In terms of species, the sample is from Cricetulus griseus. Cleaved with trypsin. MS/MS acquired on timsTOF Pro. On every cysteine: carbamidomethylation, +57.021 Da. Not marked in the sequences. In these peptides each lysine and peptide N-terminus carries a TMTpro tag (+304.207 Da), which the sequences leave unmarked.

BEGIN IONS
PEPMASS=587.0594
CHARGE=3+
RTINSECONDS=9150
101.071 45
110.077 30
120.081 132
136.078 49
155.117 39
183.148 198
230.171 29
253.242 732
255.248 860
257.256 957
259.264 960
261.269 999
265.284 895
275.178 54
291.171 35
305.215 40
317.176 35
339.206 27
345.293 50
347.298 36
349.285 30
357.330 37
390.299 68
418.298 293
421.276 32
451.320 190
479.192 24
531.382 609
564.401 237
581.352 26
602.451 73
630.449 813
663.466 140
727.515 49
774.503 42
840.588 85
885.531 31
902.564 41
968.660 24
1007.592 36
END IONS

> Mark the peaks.
y1 +K 451.320, y2 +L 564.401, y3 +V 663.466, b1 +I 418.298, b2 +L 531.382, b3 +V 630.449, b5 +PI 840.588, y4-NH3 774.503, y5-NH3 902.564, a1 390.299, a3 602.451, imm Q 101.071, intact tag 305.215

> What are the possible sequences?
ILVPIQQVLK
Posterior probability: 99%

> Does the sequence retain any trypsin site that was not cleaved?
No.

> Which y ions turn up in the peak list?
y1, y2 and y3.

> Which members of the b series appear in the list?
b1, b2, b3 and b5.

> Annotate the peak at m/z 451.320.
m/z 451.320, ion y1, the last residue (K), charge 1+.